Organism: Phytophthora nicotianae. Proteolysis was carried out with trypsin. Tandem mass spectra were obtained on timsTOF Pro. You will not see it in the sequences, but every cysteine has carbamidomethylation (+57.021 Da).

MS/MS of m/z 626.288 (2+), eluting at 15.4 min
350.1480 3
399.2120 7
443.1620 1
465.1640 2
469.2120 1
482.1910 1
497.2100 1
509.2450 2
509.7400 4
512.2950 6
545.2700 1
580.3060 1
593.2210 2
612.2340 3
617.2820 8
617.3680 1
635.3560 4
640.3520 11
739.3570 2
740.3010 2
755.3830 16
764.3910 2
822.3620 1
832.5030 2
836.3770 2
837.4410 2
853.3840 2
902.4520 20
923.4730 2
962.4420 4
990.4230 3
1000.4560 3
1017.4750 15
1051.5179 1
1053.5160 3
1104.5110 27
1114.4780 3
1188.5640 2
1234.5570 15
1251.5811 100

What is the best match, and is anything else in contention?
FSDFDQLHSR
Probability: 90%

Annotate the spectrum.
precursor at 1251.5811; y9 at 1104.5110; y7 at 902.4520; y6 at 755.3830; y8 at 1017.4750; y5 at 640.3520; precursor-H2O^2 at 617.2820; y3 at 399.2120; y4 at 512.2950; a8 at 962.4420; b8 at 990.4230; b5 at 612.2340; y8-NH3 at 1000.4560; b6 at 740.3010; y8^2 at 509.2450; internal SDFD at 465.1640; b7 at 853.3840; a4 at 469.2120; b4 at 497.2100

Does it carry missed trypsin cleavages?
No, none.

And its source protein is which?
PX domain-containing protein (L914_04877, W2NRZ0), residues 39 to 48 (shared; other genes: 2).